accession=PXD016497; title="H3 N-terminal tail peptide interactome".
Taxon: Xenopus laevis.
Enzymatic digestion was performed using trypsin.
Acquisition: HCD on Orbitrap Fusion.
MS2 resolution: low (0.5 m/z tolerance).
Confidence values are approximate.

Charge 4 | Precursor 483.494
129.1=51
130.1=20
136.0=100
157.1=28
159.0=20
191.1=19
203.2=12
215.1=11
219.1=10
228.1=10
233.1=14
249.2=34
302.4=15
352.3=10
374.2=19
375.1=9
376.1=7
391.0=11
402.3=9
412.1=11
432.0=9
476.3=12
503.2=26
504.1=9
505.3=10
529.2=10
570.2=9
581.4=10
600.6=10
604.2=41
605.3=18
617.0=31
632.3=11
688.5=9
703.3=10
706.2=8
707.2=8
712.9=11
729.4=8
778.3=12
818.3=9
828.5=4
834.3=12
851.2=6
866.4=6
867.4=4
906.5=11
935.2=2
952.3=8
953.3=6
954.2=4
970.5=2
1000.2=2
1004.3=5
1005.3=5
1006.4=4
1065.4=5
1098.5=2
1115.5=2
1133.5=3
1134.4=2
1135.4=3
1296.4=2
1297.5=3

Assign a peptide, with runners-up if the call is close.
YLTEKYEWDVTEARK 99%

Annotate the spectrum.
[(136.0, "immonium Y"), (129.1, "y1-H2O"), (604.2, "y5"), (249.2, "a2"), (503.2, "y4"), (159.0, "immonium W"), (374.2, "y3"), (605.3, "y5 iso1"), (712.9, "y11++"), (703.3, "y6"), (352.3, "y6++"), (818.3, "y7"), (504.1, "y4 iso1"), (706.2, "b11-NH3++ or b11-H2O++"), (1004.3, "y8"), (1133.5, "y9"), (1296.4, "y10"), (1115.5, "y9-H2O")]

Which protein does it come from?
Elongation factor 2 (eef2.S, A0A8J0UBF2), residues 634 to 648 (other genes whose proteins hold it: 1).

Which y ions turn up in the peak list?
y3, y4, y5, y6, y7, y8, y9, y10 and y11.

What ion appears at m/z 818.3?
The ion at m/z 818.3 is y7, corresponding to the last 7 residues (DVTEARK), charge 1+.

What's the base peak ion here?
Ion: immonium Y. m/z: 136.0. Corresponds to the immonium ion of tyrosine.